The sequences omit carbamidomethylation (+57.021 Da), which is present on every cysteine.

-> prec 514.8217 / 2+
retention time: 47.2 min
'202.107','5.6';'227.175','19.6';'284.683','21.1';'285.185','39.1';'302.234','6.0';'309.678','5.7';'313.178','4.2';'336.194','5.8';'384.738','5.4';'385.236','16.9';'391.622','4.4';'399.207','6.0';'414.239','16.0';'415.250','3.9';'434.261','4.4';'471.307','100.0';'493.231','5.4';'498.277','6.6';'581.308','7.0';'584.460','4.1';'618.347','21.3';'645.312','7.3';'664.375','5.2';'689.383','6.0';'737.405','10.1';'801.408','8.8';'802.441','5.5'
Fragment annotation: 434.26 = y3+; 618.35 = y5+; 309.68 = y5++; 689.38 = y6+; 227.18 = b2+; 336.19 = y6-H2O++
Sequences that fit:
#1 LLLAPSSK[Lactyl]K (80%)
#2 LLLAPSSKK[Lactyl] (5%)
These differ only in where the modification sits.
Species: Homo sapiens
Observed mass: 1027.629 Da

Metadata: Organism(s): Homo sapiens. The sample: strain: HepG2; material: cells; health: hepatoblastoma; genotype: SIRT1 knockout; extract: lysine lactylation peptide enrichment (pan anti-Kla). The protein sample was treated with trypsin for digestion. Instrument: Q Exactive HF; fragmentation: HCD.